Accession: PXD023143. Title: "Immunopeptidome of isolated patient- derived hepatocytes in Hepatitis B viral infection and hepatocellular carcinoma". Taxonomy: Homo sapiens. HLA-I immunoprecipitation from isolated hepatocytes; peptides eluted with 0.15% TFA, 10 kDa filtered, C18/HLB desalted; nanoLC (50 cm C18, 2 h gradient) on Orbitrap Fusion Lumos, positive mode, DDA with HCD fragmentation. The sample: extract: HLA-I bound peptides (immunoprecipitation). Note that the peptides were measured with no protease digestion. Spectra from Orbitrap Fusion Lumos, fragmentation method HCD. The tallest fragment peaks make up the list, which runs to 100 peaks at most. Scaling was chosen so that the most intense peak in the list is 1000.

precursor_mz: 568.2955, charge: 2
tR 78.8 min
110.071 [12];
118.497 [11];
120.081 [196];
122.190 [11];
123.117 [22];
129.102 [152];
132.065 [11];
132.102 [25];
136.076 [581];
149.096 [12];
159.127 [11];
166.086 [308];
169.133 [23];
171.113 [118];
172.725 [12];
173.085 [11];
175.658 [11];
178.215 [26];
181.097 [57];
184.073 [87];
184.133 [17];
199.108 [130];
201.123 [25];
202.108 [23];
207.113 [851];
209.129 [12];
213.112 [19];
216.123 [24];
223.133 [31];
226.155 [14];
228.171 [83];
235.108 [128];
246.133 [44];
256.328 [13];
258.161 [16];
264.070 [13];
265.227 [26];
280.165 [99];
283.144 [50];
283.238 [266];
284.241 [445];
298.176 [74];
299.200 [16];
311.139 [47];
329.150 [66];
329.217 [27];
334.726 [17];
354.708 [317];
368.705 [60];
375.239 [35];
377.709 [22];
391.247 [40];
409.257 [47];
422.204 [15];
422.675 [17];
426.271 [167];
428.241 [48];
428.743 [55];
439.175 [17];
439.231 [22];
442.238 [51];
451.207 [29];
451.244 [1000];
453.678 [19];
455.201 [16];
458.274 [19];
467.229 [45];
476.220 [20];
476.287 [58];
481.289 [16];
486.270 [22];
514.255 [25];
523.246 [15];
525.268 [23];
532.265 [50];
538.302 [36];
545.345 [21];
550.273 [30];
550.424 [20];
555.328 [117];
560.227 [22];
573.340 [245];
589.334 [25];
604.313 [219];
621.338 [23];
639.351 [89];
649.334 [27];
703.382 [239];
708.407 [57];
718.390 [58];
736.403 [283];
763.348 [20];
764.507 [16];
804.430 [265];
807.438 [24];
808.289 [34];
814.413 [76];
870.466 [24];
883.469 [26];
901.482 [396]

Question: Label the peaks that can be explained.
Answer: 120.081 is F immonium, 136.076 is Y immonium, 166.086 is y1, 171.113 is internal PT-28, 181.097 is internal PT-18, 199.108 is internal PT, 201.123 is internal TV, 207.113 is a2, 228.171 is internal VK, 235.108 is b2, 280.165 is internal PTV-18, 298.176 is internal PTV, 311.139 is y2-18, 329.150 is y2, 329.217 is internal TVK, 375.239 is internal VKF, 426.271 is internal PTVK, 439.231 is internal KFY, 442.238 is y7-18^2+, 451.244 is y7^2+, 476.220 is y3, 476.287 is internal TVKF, 538.302 is internal VKFY, 573.340 is internal PTVKF, 604.313 is y4, 703.382 is y5, 736.403 is internal PTVKFY, 804.430 is y6, 807.438 is b7, 883.469 is y7-18, 901.482 is y7

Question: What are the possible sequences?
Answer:
#1 AYPTVKFYF (99%)

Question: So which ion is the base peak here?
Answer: What appears at m/z 451.244 is y7^2+, namely the last 7 residues (PTVKFYF), charge 2+.

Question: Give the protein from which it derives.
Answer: DnaJ homolog subfamily C member 10 (DNAJC10, Q8IXB1), residues 742 to 750.

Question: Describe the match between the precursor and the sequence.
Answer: Calculated m/z: 568.2948; error: +1.3 ppm.

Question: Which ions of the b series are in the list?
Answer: b2 and b7.